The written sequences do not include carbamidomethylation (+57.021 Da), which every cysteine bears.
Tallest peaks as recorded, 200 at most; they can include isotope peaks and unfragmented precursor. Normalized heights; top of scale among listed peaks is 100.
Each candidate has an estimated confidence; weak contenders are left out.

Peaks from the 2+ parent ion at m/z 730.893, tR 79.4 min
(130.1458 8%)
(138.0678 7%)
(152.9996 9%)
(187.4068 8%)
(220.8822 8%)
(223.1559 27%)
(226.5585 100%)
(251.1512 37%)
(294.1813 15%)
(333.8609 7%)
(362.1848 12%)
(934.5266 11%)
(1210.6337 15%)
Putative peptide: HLEFPITTLDFK - good
Modified residues: none | Molecular formula: C70H105N15O19 | Explained intensity: 44% | Backbone bonds with an ion: 3 of 11 | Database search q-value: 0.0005 | Source protein: Uncharacterized protein (SAMN02745226_00394, A0A1M7S0B1) | Position in protein: 39-50 | Taxon: Fervidobacterium gondwanense | Measured neutral mass: 1459.771 Da
Fragment matches: y2 at 294.1813, y8 at 934.5266, y10 at 1210.6337, b2 at 251.1512, b3-18 at 362.1848, a2 at 223.1559

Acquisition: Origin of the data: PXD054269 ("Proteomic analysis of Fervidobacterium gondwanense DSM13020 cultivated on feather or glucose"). Species: Fervidobacterium gondwanense DSM 13020. Recorded for this sample: strain: DSM 13020; genome: CP126501. Digest: trypsin. The experiment used Orbitrap Exploris 480 as its mass spectrometer.